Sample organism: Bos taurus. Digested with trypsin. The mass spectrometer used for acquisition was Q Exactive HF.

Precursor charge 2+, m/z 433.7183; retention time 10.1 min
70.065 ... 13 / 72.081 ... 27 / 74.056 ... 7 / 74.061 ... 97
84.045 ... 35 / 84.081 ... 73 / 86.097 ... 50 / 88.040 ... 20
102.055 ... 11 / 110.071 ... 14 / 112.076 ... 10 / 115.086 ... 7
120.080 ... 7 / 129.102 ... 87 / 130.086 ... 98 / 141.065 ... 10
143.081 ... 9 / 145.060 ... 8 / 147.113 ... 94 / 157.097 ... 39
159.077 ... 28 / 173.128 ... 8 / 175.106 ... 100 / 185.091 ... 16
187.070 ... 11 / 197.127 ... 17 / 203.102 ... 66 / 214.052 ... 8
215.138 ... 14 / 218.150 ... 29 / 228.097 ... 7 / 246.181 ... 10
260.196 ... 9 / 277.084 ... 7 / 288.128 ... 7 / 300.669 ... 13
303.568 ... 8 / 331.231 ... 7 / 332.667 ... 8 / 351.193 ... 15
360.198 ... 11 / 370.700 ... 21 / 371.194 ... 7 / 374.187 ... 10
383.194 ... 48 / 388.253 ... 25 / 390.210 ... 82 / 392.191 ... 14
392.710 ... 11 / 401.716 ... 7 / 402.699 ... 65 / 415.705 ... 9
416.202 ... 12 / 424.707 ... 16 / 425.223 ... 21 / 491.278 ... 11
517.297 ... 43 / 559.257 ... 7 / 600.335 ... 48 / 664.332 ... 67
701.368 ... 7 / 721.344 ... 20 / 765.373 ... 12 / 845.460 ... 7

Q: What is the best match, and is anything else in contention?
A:
#1 TTM[Oxidation]EGLAK 99%

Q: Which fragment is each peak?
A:
a1 74.061
imm. E-H2O 84.045
imm. K-NH3 84.081
imm. L/I 86.097
imm. E 102.055
y1-H2O 129.102
y1-NH3 130.086
y1 147.113
internal-EG-CO 159.077
a2 175.106
b2-H2O 185.091
internal-EG 187.070
b2 203.102
y2 218.150
internal-M[Oxidation]E 277.084
y6-CH4SO++ 300.669
y3 331.231
y6++ 332.667
y7-CH4SO++ 351.193
internal-EGLA 371.194
y7-H2O++ 374.187
y7++ 383.194
y4 388.253
parent-CH4SO++ 401.716
parent-H2O++ 424.707
y5 517.297
y6-CH4SO 600.335
y6 664.332
y7 765.373

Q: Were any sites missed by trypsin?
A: No site was missed.